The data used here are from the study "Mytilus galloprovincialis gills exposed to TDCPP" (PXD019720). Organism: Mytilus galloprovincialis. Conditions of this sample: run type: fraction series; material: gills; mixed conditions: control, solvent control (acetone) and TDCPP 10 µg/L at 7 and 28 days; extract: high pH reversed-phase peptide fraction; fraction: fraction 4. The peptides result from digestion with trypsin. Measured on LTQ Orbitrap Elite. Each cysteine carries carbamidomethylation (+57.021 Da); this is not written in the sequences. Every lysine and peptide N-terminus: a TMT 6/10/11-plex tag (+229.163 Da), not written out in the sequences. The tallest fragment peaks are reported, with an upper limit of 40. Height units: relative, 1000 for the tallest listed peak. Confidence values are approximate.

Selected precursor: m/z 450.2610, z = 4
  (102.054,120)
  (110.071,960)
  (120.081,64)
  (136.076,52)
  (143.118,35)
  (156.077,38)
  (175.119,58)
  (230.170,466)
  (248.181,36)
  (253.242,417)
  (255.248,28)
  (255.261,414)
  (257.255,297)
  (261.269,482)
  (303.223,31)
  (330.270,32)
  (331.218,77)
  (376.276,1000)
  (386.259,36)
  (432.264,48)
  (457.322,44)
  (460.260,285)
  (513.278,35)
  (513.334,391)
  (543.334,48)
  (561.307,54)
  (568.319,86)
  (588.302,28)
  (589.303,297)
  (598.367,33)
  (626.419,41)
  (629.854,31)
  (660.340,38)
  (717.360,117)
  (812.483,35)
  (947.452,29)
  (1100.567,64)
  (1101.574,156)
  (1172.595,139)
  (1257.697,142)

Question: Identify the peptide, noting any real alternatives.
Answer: {"TEEAGLRDALHK": 0.99}

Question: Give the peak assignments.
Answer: imm. E 102.054, imm. H 110.071, cleaved tag 230.170, a1 303.223, b1 331.218, y1 376.276, a2 432.264, b2 460.260, y2 513.334, a3 561.307, b3 589.303, y3 626.419, b4 660.340, b5 717.360, y5 812.483, b8 1101.574

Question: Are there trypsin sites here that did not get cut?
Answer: Yes, 1; the enzyme did not cut after R7.

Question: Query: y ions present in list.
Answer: y1, y2, y3 and y5.